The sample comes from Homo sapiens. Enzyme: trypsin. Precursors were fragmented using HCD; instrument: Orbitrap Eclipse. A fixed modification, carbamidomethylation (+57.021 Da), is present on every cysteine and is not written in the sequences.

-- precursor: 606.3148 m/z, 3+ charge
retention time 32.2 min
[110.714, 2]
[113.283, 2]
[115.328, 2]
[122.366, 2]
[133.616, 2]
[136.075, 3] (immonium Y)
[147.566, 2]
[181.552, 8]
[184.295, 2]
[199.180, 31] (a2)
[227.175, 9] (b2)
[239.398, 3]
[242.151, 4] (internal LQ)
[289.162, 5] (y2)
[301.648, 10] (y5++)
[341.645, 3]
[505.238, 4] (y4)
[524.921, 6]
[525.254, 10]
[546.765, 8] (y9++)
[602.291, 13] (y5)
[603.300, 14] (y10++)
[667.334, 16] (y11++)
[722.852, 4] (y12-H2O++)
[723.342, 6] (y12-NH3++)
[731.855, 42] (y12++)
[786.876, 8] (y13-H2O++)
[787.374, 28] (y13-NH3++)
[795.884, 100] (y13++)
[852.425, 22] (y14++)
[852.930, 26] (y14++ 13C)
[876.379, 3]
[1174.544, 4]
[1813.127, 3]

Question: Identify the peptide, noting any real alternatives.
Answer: LLQEQLRYGNPSENR
Confidence: 99%